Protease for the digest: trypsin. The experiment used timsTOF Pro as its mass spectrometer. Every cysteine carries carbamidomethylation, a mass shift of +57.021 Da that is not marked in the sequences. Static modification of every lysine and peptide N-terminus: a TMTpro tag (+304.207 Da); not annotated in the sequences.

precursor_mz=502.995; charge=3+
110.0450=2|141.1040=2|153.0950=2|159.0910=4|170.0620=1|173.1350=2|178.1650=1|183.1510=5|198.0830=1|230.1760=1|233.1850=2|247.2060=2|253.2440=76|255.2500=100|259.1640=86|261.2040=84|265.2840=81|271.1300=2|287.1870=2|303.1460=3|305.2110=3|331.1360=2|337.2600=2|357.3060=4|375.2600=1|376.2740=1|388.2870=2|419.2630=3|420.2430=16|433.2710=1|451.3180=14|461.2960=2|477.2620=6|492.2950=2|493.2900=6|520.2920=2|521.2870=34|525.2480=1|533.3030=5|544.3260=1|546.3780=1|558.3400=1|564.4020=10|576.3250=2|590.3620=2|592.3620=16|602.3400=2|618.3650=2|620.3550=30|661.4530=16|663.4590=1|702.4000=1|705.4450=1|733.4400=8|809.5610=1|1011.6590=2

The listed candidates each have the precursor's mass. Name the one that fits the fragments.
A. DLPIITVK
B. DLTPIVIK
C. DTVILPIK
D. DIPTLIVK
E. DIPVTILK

C
Match counts for b and y ions: 2 for A, 3 for B, 7 for C, 2 for D and 3 for E.

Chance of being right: 99%
Peaks accounted for: 305.2110: whole tag | 420.2430: b1 | 451.3180: y1 | 493.2900: a2 | 521.2870: b2 | 564.4020: y2 | 592.3620: a3 | 602.3400: b3-H2O | 620.3550: b3 | 661.4530: y3 | 705.4450: a4 | 733.4400: b4